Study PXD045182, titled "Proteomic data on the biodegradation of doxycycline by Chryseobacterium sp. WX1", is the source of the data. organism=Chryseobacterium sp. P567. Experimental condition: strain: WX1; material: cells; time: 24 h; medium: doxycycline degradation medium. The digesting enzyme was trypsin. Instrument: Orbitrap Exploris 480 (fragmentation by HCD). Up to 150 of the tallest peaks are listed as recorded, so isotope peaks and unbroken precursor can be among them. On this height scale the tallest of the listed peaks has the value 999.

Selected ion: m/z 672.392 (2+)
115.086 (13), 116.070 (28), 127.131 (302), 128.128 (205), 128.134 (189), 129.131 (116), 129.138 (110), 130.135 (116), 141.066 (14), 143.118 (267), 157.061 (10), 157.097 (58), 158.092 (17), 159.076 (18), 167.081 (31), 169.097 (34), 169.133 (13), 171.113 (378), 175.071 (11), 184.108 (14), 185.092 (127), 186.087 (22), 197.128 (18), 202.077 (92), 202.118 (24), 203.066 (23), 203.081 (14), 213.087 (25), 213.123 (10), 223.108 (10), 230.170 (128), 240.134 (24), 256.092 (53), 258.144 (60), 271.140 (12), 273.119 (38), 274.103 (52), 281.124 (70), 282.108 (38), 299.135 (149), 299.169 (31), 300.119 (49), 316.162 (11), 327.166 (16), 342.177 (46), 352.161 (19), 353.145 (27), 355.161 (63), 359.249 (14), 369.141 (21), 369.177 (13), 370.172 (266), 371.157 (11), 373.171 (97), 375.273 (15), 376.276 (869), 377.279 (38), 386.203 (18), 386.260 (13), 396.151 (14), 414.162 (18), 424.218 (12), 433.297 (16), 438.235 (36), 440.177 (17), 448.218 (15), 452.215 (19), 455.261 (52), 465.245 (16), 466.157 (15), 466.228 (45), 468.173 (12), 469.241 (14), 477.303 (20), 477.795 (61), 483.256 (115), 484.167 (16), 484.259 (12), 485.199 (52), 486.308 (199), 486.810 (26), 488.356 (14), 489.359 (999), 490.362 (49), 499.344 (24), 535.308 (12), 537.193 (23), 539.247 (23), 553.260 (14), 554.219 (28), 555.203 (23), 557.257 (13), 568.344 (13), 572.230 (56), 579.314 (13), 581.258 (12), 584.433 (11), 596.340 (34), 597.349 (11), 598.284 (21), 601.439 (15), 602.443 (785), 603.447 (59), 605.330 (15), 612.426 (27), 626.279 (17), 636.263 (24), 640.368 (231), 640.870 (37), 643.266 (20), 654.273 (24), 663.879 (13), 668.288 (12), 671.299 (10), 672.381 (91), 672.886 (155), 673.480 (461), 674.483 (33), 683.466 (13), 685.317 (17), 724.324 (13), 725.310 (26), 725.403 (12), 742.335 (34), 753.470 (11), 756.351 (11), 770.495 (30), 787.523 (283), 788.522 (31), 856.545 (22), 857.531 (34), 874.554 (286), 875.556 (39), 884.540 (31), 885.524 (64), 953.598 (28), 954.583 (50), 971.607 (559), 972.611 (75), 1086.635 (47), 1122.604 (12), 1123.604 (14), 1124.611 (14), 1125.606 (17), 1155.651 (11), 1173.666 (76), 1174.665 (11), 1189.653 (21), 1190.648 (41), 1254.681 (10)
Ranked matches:
#1 VASDPSNALIK[TMT6plex] (99%)
Share of listed intensity explained: 77% | Neutral mass: 1342.769 Da
Assignments: 376.276 y1+, 489.359 y2+, 602.443 y3+, 787.523 y5+, 874.554 y6+, 971.607 y7+, 486.308 y7++, 1086.635 y8+, 1173.666 y9+, 171.113 b2+, 258.144 b3+, 373.171 b4+, 557.257 b6+, 742.335 b8+, 359.249 y1-NH3+, 584.433 y3-H2O+, 770.495 y5-NH3+, 856.545 y6-H2O+, 857.531 y6-NH3+, 953.598 y7-H2O+, 954.583 y7-NH3+, 477.303 y7-H2O++, 477.795 y7-NH3++, 535.308 y8-NH3++, 1155.651 y9-H2O+, 240.134 b3-H2O+, 355.161 b4-H2O+, 452.215 b5-H2O+, 539.247 b6-H2O+, 654.273 b7-NH3+, 724.324 b8-H2O+, 725.310 b8-NH3+, 143.118 a2+, 663.879 p-NH3++, 141.066 AS-H2O internal, 157.097 PS-CO internal, 158.092 NA-CO internal, 159.076 AS internal, 167.081 PS-H2O internal, 175.071 SD-CO internal, 185.092 PS internal, 186.087 NA internal, 203.066 SD internal, 213.087 DP internal, 256.092 ASD-H2O internal, 273.119 SNA internal, 274.103 ASD internal, 281.124 PSN-H2O internal, 282.108 SDP-H2O internal, 299.135 PSN internal, 299.169 NAL internal, 300.119 SDP internal, 370.172 PSNA internal, 371.157 ASDP internal, 386.203 SNAL internal, 414.162 DPSN internal, 483.256 PSNAL internal, 596.340 PSNALI internal, 230.170 intact tag, 127.131 reporter, 128.128 reporter, 128.134 reporter, 129.131 reporter, 129.138 reporter, 130.135 reporter, 377.279 y1+ isotope, 484.259 PSNAL internal isotope, 486.810 y7++ isotope, 490.362 y2+ isotope, 597.349 PSNALI internal isotope, 603.447 y3+ isotope, 788.522 y5+ isotope, 875.556 y6+ isotope, 972.611 y7+ isotope, 1174.665 y9+ isotope